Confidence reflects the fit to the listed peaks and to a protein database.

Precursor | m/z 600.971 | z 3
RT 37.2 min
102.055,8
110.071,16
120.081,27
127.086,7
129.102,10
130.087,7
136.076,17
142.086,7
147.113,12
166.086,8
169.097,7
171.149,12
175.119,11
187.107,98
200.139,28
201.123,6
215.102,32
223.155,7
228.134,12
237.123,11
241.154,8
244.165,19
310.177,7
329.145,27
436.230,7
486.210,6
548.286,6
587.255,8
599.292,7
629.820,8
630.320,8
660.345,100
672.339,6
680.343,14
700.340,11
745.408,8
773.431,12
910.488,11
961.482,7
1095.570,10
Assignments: 660.345 [y(6)] | 187.107 [a(2)] | 215.102 [b(2)] | 200.139 [NI-CO internal] | 329.145 [b(3)] | 120.081 [Imm-F] | 136.076 [Imm-Y] | 110.071 [Imm-H] | 680.343 [y(13) 2+] | 228.134 [NI internal] | 773.431 [y(7)] | 175.119 [y(1)] | 910.488 [y(8)] | 1095.570 [y(11)] | 630.320 [y(12) 2+ isotope] | 629.820 [y(12) 2+] | 548.286 [y(11) 2+]
Interpretation: DVNITYGGAHIPGSPFR
Match confidence: confident
Mods: none | Chemical formula: C81H121N23O24 | Calculated monoisotopic mass: 1799.8955 Da | Share of listed intensity explained: 69% | Cleavages seen: 9 of 16 | Protein match: Filamin-B (FLNB, O75369) | Protein positions: 1396-1412 | Neutral mass: 1799.891 Da | Order not fixed by the main ion series: D1-V2, G7-A9, P12-F16

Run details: In terms of species, the sample is from Homo sapiens. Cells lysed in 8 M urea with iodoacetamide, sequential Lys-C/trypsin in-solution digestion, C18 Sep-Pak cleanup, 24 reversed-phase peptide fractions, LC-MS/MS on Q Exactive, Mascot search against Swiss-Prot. Experimental condition: run type: fraction series; strain: MHCC97H; material: cells; health: hepatocellular carcinoma; method: Q Exactive, data-dependent LC-MS/MS. Peptides were fragmented with HCD.